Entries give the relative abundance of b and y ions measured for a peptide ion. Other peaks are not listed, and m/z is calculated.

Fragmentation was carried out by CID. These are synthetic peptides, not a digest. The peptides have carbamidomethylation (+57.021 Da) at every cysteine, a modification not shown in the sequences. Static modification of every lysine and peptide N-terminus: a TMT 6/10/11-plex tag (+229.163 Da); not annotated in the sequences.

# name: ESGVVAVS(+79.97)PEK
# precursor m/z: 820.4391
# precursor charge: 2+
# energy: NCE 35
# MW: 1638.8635
#	Product m/z	intensity	assignment
1	359.213	7	b1
2	376.276	18	y1
3	446.245	2	b2
4	503.266	4	b3
5	505.318	2	y2
6	602.335	100	b4
7	701.403	20	b5
8	769.369	8	y4
9	868.438	2	y5
10	871.509	18	b7
11	939.475	10	y6
12	1038.507	5	b8
13	1194.633	1	y9
14	1264.602	6	b10
15	1281.665	4	y10

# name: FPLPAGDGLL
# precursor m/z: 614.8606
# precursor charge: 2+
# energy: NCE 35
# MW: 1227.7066
#	Product m/z	intensity	assignment
1	377.239	10	b1
2	474.291	20	b2
3	587.375	100	b3
4	642.346	70	y7
5	755.430	30	y8
6	852.483	10	y9
7	927.514	5	b7
8	984.535	60	b8

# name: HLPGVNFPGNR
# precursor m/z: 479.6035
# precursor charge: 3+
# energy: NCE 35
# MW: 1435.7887
#	Product m/z	intensity	assignment
1	175.119	1	y1
2	222.122	9	y4++
3	289.162	4	y2
4	295.656	5	y5++
5	317.697	22	b4++
6	346.183	5	y3
7	352.677	3	y6++
8	367.229	66	b1
9	402.212	1	y7++
10	424.253	93	b6++
11	443.236	100	y4
12	480.313	3	b2
13	497.787	43	b7++
14	535.791	6	y10++
15	590.305	22	y5
16	634.387	7	b4
17	704.347	37	y6
18	733.456	14	b5
19	803.416	3	y7
20	847.499	4	b6
21	860.437	5	y8
22	994.567	3	b7